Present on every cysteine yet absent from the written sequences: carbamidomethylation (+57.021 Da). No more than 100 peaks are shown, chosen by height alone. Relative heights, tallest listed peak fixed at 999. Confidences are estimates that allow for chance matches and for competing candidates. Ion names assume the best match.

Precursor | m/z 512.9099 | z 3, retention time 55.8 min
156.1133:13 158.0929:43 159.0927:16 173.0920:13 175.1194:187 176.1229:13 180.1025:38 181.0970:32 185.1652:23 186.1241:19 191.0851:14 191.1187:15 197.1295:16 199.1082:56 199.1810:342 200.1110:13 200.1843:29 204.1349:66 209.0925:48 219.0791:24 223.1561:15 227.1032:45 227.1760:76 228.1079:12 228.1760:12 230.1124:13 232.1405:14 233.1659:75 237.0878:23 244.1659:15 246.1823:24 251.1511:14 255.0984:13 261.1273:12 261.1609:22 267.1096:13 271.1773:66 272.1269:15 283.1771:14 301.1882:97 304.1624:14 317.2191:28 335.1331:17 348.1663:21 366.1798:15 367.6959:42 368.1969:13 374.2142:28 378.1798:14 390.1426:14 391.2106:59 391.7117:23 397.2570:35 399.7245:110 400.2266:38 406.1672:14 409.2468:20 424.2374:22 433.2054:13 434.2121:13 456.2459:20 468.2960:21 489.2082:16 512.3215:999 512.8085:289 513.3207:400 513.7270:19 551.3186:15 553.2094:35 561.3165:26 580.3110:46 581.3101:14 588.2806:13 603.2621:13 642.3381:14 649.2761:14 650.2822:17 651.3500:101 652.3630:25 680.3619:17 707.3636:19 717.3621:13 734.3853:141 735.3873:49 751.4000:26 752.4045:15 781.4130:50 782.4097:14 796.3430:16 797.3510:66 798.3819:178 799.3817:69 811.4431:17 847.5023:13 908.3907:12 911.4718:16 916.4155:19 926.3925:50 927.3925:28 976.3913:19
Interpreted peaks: 186.12 -> y2-H2O, 204.13 -> y2, 233.17 -> a2, 261.16 -> b2, 283.18 -> y3-H2O, 301.19 -> y3, 603.26 -> y11^2+, 916.42 -> y8
Candidates:
#1 LFAGTMGHEYEPGK	good, 90%
PTMs: none; Precursor mass error: +0.0 ppm; Matched intensity: 6%; Bonds covered: 5 of 13; From protein: Regucalcin (101745537, A0A8R2AL58); Protein positions: 129-142; Stretches of unproven order: L1-F2, G4-M6, G7-E11, G13-K14
Probable co-eluting peptide: LIM(ox)AGNYVK/2 at m/z 512.78, with 227.18 -> b2, 246.18 -> y2, 374.21 -> b3, 409.25 -> y3, 580.31 -> y5, 651.35 -> y6, 798.38 -> y7, 911.47 -> y8

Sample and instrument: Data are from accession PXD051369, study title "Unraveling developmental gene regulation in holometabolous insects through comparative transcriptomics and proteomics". The sample was prepared from Bombyx mori. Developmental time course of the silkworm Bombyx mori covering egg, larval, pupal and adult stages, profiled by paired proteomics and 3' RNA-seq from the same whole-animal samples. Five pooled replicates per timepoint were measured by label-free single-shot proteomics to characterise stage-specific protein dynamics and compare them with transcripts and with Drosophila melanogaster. Recorded for this sample: material: whole animal; time: pupa, day 3 post-pupation; stage: pupa. Proteins were digested with trypsin. Acquired on Orbitrap Exploris 480 with HCD.